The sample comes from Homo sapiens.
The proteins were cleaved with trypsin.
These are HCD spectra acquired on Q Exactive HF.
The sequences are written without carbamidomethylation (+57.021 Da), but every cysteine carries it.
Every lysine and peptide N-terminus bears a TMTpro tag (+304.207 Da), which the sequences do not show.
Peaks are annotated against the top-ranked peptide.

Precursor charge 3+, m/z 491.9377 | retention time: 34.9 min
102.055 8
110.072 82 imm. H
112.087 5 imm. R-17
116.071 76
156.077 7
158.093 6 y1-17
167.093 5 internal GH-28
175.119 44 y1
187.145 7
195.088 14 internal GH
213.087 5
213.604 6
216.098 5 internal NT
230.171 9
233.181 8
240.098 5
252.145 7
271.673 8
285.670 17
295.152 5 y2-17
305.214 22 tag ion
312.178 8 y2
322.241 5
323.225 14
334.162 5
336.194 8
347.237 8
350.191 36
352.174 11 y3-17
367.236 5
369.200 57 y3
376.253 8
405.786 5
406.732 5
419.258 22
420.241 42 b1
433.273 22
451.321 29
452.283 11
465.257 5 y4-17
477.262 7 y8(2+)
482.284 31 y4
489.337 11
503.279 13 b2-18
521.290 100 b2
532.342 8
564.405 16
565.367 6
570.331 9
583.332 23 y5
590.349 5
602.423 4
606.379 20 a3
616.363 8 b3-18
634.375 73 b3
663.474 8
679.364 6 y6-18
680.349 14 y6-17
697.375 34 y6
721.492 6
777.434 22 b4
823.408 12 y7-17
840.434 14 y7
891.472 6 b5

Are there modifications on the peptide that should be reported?
Modified: yes (methylation on E4).

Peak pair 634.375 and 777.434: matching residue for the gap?
The gap amounts to 143.059; the matching residue is glutamate (E) with methylation at residue mass 143.058.

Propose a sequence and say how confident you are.
DTLE[Methyl]NTIGHR (highly likely)

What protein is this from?
Enoyl-CoA delta isomerase 1, mitochondrial (ECI1, P42126), residues 191 to 200.

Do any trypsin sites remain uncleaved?
No, none.

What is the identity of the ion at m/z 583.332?
That peak, m/z 583.332, is y5: the last 5 residues (TIGHR), charge 1+.

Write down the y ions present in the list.
y1, y2, y3, y4, y5, y6, y7 and y8.